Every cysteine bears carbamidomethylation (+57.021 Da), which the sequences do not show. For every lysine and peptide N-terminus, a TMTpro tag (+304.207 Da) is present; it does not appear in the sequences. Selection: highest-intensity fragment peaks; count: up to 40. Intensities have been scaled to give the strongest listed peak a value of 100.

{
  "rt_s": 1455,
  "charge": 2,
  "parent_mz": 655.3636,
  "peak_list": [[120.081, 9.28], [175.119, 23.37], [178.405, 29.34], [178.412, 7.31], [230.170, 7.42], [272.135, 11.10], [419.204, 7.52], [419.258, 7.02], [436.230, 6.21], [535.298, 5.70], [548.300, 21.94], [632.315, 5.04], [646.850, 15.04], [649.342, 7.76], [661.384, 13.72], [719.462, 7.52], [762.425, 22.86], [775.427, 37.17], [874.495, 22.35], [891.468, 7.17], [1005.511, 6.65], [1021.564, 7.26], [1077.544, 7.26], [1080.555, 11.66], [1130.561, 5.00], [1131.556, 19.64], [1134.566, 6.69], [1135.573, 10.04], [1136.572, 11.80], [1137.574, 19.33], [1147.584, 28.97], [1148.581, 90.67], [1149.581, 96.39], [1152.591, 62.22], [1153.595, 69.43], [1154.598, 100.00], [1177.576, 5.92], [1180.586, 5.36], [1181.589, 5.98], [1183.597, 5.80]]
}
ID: NELNVFNR, 99%
Modifications: only the fixed ones
Formula: C51[13C]7H93N15[15N]2O17
Monoisotopic mass: 1308.7111 Da
Bonds covered: 7 of 7
Organism: Homo sapiens
Residues the ladder does not order: none
Identified fragments: 120.081 is imm F, 175.119 is y(1), 272.135 is y(2)-NH3, 419.204 is y(3)-NH3, 419.258 is b(1), 436.230 is y(3), 535.298 is y(4), 548.300 is b(2), 632.315 is y(5)-NH3, 646.850 is p-NH3^2, 649.342 is y(5), 661.384 is b(3), 762.425 is y(6), 775.427 is b(4), 874.495 is b(5), 891.468 is y(7), 1021.564 is b(6)

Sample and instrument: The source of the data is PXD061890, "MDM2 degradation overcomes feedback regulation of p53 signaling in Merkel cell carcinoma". The sample comes from Homo sapiens. Proteolysis was carried out with trypsin. Instrument: Orbitrap Fusion Lumos; fragmentation: HCD.